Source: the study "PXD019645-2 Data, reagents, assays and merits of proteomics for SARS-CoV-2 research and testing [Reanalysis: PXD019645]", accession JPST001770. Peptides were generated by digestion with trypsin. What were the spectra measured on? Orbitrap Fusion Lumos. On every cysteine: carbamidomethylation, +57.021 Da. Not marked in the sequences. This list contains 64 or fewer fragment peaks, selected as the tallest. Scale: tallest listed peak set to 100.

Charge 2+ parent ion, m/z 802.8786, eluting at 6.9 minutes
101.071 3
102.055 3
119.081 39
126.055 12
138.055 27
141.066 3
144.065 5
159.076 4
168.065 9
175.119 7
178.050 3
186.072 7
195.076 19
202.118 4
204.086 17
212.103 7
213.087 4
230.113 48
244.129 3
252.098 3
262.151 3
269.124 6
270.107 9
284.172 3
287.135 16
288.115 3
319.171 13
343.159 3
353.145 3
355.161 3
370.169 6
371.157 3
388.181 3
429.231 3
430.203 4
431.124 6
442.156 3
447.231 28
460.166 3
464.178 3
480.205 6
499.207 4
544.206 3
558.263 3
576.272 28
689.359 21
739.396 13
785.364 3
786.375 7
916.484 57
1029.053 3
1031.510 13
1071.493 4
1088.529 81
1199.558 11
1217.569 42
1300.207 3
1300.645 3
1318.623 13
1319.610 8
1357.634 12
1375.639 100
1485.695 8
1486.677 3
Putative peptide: TQGTEGDLNLEQGSR
Assignment confidence: 99%
Modifications: none; Calculated monoisotopic mass: 1603.7438 Da; Mass error: -0.7 ppm; Share of listed intensity explained: 73%; Bond coverage: 12 of 14; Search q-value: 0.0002; Measured neutral mass: 1603.743 Da
Peak annotations:
ion	m/z
y1	175.119
y2	262.151
y3	319.171
y4	447.231
y5	576.272
y6	689.359
y8	916.484
y9	1031.510
y10	1088.529
y11	1217.569
y12	1318.623
y13	1375.639
b2	230.113
b3	287.135
b4	388.181
y4-NH3	430.203
y5-H2O	558.263
y7-NH3	786.375
y10-NH3	1071.493
y11-H2O	1199.558
y13-H2O	1357.634
y14-H2O	1485.695
y14-NH3	1486.677
b2-H2O	212.103
b2-NH3	213.087
b3-H2O	269.124
b3-NH3	270.107
b4-H2O	370.169
b4-NH3	371.157
b5-H2O	499.207
a2	202.118
int. GT-H2O	141.066
int. GT	159.076
int. DLN	343.159
immonium Q	101.071
immonium E	102.055